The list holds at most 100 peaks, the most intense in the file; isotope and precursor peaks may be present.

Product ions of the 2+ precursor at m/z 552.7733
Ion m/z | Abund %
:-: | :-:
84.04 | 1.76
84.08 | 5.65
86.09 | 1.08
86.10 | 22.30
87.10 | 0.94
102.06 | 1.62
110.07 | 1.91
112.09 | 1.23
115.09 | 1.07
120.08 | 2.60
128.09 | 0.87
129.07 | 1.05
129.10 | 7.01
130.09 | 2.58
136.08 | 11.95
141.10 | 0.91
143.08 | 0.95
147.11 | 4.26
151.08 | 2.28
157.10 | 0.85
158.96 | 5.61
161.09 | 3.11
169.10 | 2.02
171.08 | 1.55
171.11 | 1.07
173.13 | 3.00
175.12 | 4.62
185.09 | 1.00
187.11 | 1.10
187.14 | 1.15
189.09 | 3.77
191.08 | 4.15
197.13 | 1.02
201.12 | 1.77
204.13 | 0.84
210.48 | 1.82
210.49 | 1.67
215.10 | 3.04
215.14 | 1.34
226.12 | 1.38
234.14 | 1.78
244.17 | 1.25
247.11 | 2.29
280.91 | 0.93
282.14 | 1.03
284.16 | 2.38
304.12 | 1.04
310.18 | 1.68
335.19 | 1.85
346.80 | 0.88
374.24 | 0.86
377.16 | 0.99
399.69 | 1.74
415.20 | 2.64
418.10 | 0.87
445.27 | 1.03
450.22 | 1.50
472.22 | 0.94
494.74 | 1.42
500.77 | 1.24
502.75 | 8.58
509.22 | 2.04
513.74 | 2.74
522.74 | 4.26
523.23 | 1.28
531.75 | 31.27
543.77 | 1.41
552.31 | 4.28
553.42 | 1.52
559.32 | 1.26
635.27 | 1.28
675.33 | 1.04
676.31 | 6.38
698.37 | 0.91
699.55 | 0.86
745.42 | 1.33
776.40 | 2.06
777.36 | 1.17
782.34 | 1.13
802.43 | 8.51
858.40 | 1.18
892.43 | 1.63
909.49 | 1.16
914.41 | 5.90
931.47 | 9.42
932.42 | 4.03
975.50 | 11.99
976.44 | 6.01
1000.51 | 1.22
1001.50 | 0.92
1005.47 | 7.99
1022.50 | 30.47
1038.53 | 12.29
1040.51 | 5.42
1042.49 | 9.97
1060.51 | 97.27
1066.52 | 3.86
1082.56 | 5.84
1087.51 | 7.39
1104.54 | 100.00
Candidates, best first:
1) VDLTPEN(+0.98)TSK [90%]
Formula: C46H77N11O20 | Mass error: -2.3 ppm | Intensity explained: 31% | Cleavages seen: 8 of 9 | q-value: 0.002 | Protein's organism: Nitrososphaera viennensis | Precursor neutral mass: 1103.532 Da | Residues whose order the peaks leave open: P5-E6
Marked peaks: 147.11: y1; 234.14: y2; 335.19: y3; 450.22: y4; 676.31: y6; 777.36: y7; 1005.47: y9; 215.10: b2; 129.10: y1-18; 130.09: y1-17; 310.18: b3-18; 187.11: a2; 543.77: precursor-18^2+; 1104.54: precursor; 84.04: imm. E-18; 84.08: imm. K-17; 86.10: imm. L/I; 102.06: imm. E; 87.10: imm. L/I isotope

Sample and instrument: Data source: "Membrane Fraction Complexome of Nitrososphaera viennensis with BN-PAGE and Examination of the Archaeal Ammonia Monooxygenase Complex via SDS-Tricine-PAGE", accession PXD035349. The sample derives from Nitrososphaera viennensis EN76. Conditions of this sample: strain: EN76; material: membrane fraction; medium: freshwater medium with ammonium chloride and pyruvate; setting: continuous bioreactor culture; extract: n-dodecyl-beta-D-maltoside solubilised membrane proteins, gel bands. Protease for the digest: trypsin. The measurements were made on Q Exactive HF. Note that fragments of known charge are reported as if singly charged.